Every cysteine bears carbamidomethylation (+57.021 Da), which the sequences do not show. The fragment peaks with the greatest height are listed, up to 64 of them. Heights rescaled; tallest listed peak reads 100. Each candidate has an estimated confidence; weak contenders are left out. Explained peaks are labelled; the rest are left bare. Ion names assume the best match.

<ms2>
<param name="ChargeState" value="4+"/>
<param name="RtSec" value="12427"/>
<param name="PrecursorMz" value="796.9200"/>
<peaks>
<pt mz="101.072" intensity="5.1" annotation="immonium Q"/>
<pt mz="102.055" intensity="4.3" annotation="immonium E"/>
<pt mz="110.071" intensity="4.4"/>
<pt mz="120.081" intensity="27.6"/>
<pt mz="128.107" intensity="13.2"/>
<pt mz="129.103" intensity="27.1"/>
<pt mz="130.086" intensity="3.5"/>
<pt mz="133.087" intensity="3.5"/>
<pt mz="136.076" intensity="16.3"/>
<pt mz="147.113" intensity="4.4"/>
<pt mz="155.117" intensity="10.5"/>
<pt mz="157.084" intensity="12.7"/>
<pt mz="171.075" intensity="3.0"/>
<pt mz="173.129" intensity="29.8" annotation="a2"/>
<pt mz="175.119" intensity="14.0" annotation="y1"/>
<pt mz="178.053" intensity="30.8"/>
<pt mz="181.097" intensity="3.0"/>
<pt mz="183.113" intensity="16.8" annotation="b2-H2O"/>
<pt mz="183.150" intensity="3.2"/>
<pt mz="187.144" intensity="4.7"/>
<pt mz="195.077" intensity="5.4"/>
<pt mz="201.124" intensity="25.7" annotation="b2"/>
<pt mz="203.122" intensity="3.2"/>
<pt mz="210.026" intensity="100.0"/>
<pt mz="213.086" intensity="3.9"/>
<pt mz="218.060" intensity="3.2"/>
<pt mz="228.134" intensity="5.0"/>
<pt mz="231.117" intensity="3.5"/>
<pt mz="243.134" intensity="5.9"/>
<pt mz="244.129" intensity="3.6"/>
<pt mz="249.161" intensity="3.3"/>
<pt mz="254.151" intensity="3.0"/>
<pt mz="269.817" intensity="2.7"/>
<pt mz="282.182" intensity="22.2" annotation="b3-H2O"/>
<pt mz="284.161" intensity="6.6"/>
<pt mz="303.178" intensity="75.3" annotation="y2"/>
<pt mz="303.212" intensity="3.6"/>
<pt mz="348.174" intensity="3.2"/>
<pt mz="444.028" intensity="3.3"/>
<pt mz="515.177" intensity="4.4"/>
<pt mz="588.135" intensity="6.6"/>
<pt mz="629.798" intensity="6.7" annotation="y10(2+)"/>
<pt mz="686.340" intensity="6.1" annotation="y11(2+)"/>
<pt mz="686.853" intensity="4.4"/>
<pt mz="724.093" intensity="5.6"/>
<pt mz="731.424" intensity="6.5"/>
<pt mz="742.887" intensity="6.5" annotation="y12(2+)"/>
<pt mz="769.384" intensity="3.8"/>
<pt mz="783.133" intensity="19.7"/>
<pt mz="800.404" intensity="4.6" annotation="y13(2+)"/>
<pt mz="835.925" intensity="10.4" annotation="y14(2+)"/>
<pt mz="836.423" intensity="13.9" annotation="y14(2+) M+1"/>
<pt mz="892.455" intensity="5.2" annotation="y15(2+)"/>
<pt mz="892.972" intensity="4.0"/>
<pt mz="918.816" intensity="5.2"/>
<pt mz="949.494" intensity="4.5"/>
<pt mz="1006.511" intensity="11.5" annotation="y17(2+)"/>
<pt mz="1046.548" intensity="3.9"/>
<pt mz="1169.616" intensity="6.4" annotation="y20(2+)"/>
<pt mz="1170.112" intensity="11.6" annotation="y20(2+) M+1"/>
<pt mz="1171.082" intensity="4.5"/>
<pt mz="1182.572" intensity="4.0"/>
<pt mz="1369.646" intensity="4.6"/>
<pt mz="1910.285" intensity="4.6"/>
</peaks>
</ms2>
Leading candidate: VTVMSTINPTKDLLADLIGCQRLPEDQR with an M+1 precursor (prob. 0.90)
Protein match: Serine/threonine-protein kinase PRP4 homolog (PRP4K, Q13523) | Observed mass: 3183.651 Da (M+1 peak)

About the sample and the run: In terms of species, the sample is from Homo sapiens. Experimental condition: material: peripheral blood mononuclear cells; treatment: untreated control; extract: nuclear proteins; method: Q Exactive LC-MS/MS. Proteins were digested with trypsin. Fragment ions were generated by HCD.